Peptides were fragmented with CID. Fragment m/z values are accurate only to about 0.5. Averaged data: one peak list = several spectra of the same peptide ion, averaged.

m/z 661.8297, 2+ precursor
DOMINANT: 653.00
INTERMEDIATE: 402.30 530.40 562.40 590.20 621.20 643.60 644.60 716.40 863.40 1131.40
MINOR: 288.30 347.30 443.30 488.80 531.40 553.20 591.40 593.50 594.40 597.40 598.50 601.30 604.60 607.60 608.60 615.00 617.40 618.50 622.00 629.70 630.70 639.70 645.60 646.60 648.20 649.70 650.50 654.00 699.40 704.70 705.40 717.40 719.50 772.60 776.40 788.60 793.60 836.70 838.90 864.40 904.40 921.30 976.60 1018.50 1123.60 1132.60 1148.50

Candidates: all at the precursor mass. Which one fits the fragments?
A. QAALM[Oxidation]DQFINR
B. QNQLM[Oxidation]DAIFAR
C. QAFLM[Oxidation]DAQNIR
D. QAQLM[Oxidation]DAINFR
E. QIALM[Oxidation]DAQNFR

Answer: C, QAFLM[Oxidation]DAQNIR. Ion types: b and y; matched: 8 for A, 2 for B, 16 for C, 4 for D and 2 for E.

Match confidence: 99%
Labelled peaks: 653.00 (p-H2O 2+); 716.40 (y6); 863.40 (y7); 530.40 (y4); 562.40 (y9 2+); 402.30 (y3); 601.30 (y5); 488.80 (y8 2+); 1123.60 (y9); 976.60 (y8); 776.40 (b7-NH3); 288.30 (y2); 705.40 (b6-NH3); 717.40 (y6 isotope); 443.30 (b4-NH3); 864.40 (y7 isotope); 531.40 (y4 isotope)